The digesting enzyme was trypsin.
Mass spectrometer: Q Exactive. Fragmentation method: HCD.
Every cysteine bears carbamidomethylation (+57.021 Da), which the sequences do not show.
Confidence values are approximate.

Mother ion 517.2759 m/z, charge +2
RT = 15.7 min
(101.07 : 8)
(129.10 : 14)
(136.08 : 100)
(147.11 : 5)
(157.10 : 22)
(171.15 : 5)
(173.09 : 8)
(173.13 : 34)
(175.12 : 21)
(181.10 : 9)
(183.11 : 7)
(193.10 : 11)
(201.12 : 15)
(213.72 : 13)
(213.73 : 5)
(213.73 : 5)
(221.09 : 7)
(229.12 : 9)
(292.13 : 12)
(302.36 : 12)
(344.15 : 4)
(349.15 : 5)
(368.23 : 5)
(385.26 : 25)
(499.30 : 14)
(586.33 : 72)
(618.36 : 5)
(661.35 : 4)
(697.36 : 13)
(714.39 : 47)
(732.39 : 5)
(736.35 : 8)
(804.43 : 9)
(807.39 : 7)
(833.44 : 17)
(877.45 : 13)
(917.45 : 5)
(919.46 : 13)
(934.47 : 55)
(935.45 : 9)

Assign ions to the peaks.
175.12 -> y1, 385.26 -> y3, 499.30 -> y4, 586.33 -> y5, 714.39 -> y6, 877.45 -> y7, 934.47 -> y8, 157.10 -> b2, 368.23 -> y3-NH3, 697.36 -> y6-NH3, 917.45 -> y8-NH3, 129.10 -> a2, 193.10 -> int(GY-CO), 221.09 -> int(GY), 292.13 -> int(YQ), 349.15 -> int(GYQ), 101.07 -> Q immonium, 136.08 -> Y immonium

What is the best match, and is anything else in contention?
1) VGYQSNPIR [99%]

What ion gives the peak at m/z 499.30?
The ion y4 accounts for m/z 499.30: the last 4 residues (NPIR), charge 1+.

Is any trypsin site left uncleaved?
The peptide contains none.

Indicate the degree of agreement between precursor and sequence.
Using the theoretical m/z of 517.2749, one obtains an error of +1.9 ppm.

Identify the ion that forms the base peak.
The peak at m/z 136.08 is assigned to Y immonium, which represents the immonium ion of tyrosine.